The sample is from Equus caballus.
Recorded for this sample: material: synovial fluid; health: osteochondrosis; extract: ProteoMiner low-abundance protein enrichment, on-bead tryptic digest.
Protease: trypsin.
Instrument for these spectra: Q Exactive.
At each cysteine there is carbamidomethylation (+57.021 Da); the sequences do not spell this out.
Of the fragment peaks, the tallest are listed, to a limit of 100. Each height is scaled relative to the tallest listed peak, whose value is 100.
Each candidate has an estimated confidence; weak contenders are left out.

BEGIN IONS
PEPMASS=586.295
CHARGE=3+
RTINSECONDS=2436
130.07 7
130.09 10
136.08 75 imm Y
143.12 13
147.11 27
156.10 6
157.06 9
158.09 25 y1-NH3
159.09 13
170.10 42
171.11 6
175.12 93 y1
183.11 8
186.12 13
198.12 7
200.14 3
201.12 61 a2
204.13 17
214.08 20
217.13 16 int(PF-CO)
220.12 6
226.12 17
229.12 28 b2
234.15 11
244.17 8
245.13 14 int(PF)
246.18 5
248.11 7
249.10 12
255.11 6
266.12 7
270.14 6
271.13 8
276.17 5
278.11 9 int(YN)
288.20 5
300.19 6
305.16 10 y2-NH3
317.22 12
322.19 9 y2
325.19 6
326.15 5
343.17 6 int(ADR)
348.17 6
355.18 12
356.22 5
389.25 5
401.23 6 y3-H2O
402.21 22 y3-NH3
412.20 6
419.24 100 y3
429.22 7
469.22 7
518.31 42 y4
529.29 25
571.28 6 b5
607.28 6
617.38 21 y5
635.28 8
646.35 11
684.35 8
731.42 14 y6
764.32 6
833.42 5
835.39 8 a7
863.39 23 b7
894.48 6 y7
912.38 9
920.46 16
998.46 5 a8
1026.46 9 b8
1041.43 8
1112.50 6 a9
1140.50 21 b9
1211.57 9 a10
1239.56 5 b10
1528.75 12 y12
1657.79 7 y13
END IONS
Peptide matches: {"VEADRYEYNVVPFR": "99%"}
Elemental formula: C80H117N21O24 | Explained intensity: 58% | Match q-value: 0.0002 | Protein match: Cartilage intermediate layer protein 2 (CILP2, F7CCP9) | Residues: 903-916 | Taxon: Equus caballus | Measured neutral mass: 1755.863 Da | Residues whose order the peaks leave open: A3-R5, Y6-E7